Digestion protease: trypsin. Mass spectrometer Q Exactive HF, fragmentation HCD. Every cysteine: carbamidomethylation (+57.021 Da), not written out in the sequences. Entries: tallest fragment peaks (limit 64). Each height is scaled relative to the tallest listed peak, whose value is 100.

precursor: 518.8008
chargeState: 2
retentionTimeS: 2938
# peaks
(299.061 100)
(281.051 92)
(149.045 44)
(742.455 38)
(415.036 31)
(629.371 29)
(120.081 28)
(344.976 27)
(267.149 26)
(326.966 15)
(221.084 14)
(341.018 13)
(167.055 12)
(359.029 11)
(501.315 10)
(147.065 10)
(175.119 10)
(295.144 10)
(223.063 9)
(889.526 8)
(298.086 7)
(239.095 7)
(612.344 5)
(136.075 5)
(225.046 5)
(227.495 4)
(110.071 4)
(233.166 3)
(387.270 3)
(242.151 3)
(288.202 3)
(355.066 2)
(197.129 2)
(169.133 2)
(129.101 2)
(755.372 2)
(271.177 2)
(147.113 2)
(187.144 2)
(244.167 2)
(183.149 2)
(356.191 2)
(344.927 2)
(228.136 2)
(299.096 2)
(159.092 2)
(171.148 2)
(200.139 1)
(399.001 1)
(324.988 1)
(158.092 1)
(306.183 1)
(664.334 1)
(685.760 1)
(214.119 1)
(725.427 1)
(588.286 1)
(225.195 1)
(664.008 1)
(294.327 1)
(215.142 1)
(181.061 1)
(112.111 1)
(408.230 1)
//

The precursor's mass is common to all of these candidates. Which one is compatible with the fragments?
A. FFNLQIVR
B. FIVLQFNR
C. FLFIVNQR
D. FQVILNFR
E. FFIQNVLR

Answer: E (FFIQNVLR). Ion matches (b and y): 5 for A, 2 for B, 4 for C, 2 for D and 9 for E.

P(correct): 99%
Fragment ions: 175.119 y1+, 288.202 y2+, 387.270 y3+, 501.315 y4+, 629.371 y5+, 742.455 y6+, 889.526 y7+, 295.144 b2+, 408.230 b3+, 158.092 y1-NH3+, 271.177 y2-NH3+, 612.344 y5-NH3+, 725.427 y6-NH3+, 267.149 a2+, 356.191 int IQN, 120.081 Imm-F